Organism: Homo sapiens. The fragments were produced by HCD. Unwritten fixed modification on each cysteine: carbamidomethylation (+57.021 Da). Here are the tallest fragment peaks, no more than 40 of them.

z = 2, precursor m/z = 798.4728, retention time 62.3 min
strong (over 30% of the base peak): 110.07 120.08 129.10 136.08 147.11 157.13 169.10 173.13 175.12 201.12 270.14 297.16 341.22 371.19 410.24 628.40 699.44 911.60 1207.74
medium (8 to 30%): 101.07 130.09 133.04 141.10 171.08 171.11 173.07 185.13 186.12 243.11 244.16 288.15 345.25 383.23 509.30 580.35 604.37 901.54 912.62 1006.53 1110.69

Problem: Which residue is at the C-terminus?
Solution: K (lysine).

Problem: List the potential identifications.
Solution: SLSTPAQLVAPSVVVK 99%

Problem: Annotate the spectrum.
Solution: {"147.11": "y1", "345.25": "y3", "628.40": "y6", "699.44": "y7", "911.60": "y9", "1110.69": "y11", "1207.74": "y12", "604.37": "y12^2", "201.12": "b2", "288.15": "b3", "129.10": "y1-18", "130.09": "y1-17", "270.14": "b3-18", "371.19": "b4-18", "173.13": "a2", "141.10": "int(PA-28)", "169.10": "int(PA)", "171.11": "int(VA)", "297.16": "int(PAQ)", "341.22": "int(QLV)", "383.23": "int(PSVV)", "410.24": "int(PAQL)", "101.07": "Imm-Q"}

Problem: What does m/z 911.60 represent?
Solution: m/z: 911.60 | Ion: y9 | Description: the last 9 residues (LVAPSVVVK), charge 1+

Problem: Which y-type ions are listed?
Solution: y1, y3, y6, y7, y9, y11 and y12.

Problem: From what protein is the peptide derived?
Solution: Lipopolysaccharide-responsive and beige-like anchor protein (LRBA, P50851), residues 2079 to 2094.